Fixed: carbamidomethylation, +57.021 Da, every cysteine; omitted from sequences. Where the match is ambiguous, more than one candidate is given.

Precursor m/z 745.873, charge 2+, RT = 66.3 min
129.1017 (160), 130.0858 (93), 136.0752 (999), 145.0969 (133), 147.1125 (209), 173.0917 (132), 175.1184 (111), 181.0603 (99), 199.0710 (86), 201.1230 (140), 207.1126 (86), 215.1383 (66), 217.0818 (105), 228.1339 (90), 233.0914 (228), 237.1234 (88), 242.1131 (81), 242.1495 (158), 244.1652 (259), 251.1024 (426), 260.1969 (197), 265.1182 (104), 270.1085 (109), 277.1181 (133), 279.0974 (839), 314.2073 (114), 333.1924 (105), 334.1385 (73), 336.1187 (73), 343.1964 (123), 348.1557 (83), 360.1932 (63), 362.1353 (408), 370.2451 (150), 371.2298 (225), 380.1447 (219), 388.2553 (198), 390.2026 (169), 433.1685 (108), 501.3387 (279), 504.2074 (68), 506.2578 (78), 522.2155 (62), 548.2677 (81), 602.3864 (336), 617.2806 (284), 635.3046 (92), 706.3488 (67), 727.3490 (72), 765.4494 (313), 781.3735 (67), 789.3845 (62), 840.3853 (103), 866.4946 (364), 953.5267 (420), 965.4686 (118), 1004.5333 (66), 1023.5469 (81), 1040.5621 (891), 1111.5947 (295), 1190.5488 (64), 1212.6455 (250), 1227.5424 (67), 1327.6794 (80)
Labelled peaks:
| m/z | ion |
|---|---|
| 129.1017 | y1-H2O |
| 130.0858 | y1-NH3 |
| 136.0752 | immonium Y |
| 145.0969 | int. TA-CO |
| 147.1125 | y1 |
| 173.0917 | int. TA |
| 199.0710 | int. DT-H2O |
| 215.1383 | int. TL |
| 217.0818 | int. DT |
| 237.1234 | int. TY-CO |
| 242.1495 | int. LQ |
| 251.1024 | a2 |
| 260.1969 | y2 |
| 265.1182 | int. TY |
| 279.0974 | b2 |
| 343.1964 | int. TLQ |
| 362.1353 | b3-H2O |
| 370.2451 | y3-H2O |
| 371.2298 | y3-NH3 |
| 380.1447 | b3 |
| 388.2553 | y3 |
| 433.1685 | b4-H2O |
| 501.3387 | y4 |
| 506.2578 | int. YTLQ |
| 602.3864 | y5 |
| 765.4494 | y6 |
| 866.4946 | y7 |
| 953.5267 | y8 |
| 1040.5621 | y9 |
| 1111.5947 | y10 |
| 1212.6455 | y11 |
| 1327.6794 | y12 |
Proposed peptide: YDTASSTYTLQIK
Probability correct: 0.99
Modifications: none
Formula: C66H103N15O24
Monoisotopic mass: 1489.7300 Da
Bond coverage: 12 of 12
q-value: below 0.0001
Protein match: Ig-like domain-containing protein (g.35559, A0A1B6GQY3)
Position in protein: 86-98
Measured neutral mass: 1489.731 Da
Order not shown by the fragments: none

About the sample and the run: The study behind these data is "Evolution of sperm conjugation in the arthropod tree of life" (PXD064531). The sample: organism: Cuerna striata; material: spermatostyles (pooled from several males); extract: SDS-PAGE gel slice, in-gel tryptic digest; fraction: gel slice 4. The protein sample was treated with trypsin for digestion. The mass spectrometer was Orbitrap Fusion Lumos.